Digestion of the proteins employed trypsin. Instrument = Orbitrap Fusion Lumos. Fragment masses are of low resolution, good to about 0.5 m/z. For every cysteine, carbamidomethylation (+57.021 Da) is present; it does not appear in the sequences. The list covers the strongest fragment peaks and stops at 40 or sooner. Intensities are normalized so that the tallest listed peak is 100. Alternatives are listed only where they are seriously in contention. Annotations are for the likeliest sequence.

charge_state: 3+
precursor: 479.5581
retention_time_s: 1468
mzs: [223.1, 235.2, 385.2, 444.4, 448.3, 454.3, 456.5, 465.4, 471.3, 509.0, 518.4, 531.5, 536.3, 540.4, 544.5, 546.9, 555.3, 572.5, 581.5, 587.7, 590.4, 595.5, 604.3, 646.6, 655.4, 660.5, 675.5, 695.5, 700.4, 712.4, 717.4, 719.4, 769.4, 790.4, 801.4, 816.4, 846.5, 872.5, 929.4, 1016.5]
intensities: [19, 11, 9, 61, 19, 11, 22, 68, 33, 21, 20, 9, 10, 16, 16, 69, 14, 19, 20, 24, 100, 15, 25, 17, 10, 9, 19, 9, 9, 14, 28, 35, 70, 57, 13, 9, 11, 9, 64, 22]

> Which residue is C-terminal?
Arginine, symbol R.

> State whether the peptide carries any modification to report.
None.

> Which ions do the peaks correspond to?
385.2: y7²⁺; 465.4: y8²⁺; 518.4: y4; 546.9: y9²⁺; 590.4: y10²⁺; 655.4: y5; 675.5: y12²⁺; 712.4: y6; 769.4: y7; 929.4: y8

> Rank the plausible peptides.
SGLSYCGGHTIER (firm)

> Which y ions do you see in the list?
y4, y5, y6, y7, y8, y9, y10 and y12.

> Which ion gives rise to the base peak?
The peak at m/z 590.4 belongs to y10²⁺, i.e. the last 10 residues (SYCGGHTIER), charge 2+.

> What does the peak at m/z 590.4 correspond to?
You are looking at y10²⁺ at m/z 590.4, which corresponds to the last 10 residues (SYCGGHTIER), charge 2+.

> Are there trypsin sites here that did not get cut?
Missed cleavages: none.